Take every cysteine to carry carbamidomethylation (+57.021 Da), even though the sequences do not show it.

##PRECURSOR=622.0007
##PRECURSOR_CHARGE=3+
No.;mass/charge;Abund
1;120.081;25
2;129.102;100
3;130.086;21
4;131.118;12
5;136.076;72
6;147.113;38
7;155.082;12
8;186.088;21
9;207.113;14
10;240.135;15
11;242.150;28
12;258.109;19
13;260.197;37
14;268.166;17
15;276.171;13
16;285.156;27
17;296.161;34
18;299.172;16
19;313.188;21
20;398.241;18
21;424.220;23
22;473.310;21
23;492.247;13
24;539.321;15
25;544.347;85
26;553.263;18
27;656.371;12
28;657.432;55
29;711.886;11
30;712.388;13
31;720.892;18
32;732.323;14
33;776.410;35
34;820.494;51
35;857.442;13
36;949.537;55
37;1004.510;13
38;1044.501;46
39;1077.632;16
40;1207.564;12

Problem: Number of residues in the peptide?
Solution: 16 residues long.

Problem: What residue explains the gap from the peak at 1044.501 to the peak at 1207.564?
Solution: The gap equals 163.063 and corresponds to tyrosine (Y), which has a residue mass of 163.063.

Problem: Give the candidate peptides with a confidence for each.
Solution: [-18.0106]-EALQESFKEYIANVIK
Confidence: high

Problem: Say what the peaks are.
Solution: 129.102 y(1)-H2O, 544.347 y(5), 136.076 Y immonium, 949.537 y(8), 657.432 y(6), 820.494 y(7), 1044.501 b(9), 147.113 y(1), 260.197 y(2), 776.410 y(13)-NH3^2+, 296.161 b(3), 242.150 int(LQ), 285.156 int(ANV), 120.081 F immonium, 424.220 b(4), 130.086 y(1)-NH3, 473.310 y(4), 186.088 int(AN), 313.188 int(ALQ), 258.109 int(QE), 720.892 y(12)^2+, 553.263 b(5), 398.241 int(IANV), 268.166 a(3), 299.172 int(IAN), 1077.632 y(9), 539.321 y(9)^2+, 276.171 int(FK), 492.247 int(ESFK), 712.388 y(12)-H2O^2+ isotope, 1207.564 b(10), 155.082 a(2), 656.371 y(11)^2+, 711.886 y(12)-H2O^2+

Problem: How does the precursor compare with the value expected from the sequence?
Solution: Compared with the calculated m/z (621.9999), the error amounts to +1.3 ppm.

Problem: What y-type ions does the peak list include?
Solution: y1, y2, y4, y5, y6, y7, y8, y9, y11 and y12.

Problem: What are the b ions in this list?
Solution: b3, b4, b5, b9 and b10.

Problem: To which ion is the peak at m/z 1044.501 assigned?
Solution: For m/z 1044.501, the assignment is b(9): the first 9 residues (EALQESFKE), charge 1+.